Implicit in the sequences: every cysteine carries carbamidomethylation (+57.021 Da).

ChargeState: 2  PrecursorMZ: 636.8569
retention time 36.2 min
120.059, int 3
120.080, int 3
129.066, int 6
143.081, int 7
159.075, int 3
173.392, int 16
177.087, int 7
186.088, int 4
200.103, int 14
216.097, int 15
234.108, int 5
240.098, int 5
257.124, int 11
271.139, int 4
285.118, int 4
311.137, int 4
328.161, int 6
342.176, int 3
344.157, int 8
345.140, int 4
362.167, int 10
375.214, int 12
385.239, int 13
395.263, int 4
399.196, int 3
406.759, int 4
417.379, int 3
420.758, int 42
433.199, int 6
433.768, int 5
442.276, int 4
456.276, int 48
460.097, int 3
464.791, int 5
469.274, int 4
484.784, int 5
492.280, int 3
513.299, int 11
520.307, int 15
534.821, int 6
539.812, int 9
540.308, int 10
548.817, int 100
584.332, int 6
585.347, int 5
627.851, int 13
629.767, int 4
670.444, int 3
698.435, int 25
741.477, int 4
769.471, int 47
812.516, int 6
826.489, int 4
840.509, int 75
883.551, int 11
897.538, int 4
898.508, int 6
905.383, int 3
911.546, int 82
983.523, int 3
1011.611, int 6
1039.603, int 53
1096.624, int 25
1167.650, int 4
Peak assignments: y2 +AS 177.087, y3 +G 234.108, y4 +Q 362.167, y5 +A 433.199, b3 +AFR 375.214, b5 +PL 585.347, b6 +L 698.435, b7 +A 769.471, b7^2+ 385.239, b8 +A 840.509, b8^2+ 420.758, b9 +A 911.546, b9^2+ 456.276, b10 +Q 1039.603, b10^2+ 520.307, b11 +G 1096.624, b11^2+ 548.817, b12^2+ +A 584.332, y2-H2O 159.075, y3-H2O 216.097, y4-H2O 344.157, y4-NH3 345.140, b11-H2O^2+ 539.812, b11-NH3^2+ 540.308, a6 670.444, a7 741.477, a8 812.516, a9 883.551, a10 1011.611, precursor-H2O^2+ 627.851, int. GA 129.066, int. AA 143.081, int. QG 186.088, int. AQ 200.103, int. AQG 257.124, int. AAQ 271.139, int. AAQG 328.161, int. AAAQ 342.176, int. PLLA 395.263, imm(F) 120.080
Peptide call: AFRPLLAAAQGAS
Probability: 99%
PTMs: none | Chemical formula: C57H93N17O16 | Precursor error: +0.5 ppm | Cleavages seen: 9 of 12 | Source protein: Enoyl-[acyl-carrier-protein] reductase [NADH] (inhA, A0A0D8FYU6) | Location: 129-141 | Measured neutral mass: 1271.699 Da | Specificity: one end was not made by the enzyme

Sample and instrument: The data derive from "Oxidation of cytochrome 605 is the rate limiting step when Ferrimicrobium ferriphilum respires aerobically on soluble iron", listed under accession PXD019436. The biological source of the sample is Ferrimicrobium acidiphilum DSM 19497. Digestion: trypsin. The measurements used Orbitrap Fusion as the mass spectrometer and HCD for fragmentation.